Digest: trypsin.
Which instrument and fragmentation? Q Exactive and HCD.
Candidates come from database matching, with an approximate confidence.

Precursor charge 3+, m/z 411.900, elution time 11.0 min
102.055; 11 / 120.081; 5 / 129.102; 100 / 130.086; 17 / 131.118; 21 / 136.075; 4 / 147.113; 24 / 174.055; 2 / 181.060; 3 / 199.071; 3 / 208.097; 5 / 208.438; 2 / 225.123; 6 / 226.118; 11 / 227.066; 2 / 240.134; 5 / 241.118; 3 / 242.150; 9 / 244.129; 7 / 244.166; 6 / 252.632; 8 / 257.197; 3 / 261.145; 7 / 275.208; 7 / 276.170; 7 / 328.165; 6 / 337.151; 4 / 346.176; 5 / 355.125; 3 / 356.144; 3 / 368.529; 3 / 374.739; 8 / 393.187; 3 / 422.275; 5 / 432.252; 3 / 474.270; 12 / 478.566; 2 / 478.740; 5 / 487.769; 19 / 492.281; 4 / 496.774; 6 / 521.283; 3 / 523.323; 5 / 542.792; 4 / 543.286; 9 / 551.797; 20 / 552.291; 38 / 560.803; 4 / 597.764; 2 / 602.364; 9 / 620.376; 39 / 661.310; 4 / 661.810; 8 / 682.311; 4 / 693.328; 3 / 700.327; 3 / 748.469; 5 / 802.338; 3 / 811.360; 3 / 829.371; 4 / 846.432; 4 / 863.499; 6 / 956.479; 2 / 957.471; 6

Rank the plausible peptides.
1) LQEDKPTFKK: 99%

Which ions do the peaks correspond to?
{"147.113": "y1", "275.208": "y2", "422.275": "y3", "523.323": "y4", "620.376": "y5", "748.469": "y6", "374.739": "y6 2+", "863.499": "y7", "432.252": "y7 2+", "496.774": "y8 2+", "560.803": "y9 2+", "242.150": "b2", "129.102": "y1-H2O", "130.086": "y1-NH3", "257.197": "y2-H2O", "602.364": "y5-H2O", "487.769": "y8-H2O 2+", "551.797": "y9-H2O 2+", "552.291": "y9-NH3 2+", "225.123": "b2-NH3", "244.129": "int(DK)", "276.170": "int(FK)", "328.165": "int(PTF-H2O)", "346.176": "int(PTF)", "474.270": "int(KPTF)", "102.055": "immonium E", "120.081": "immonium F"}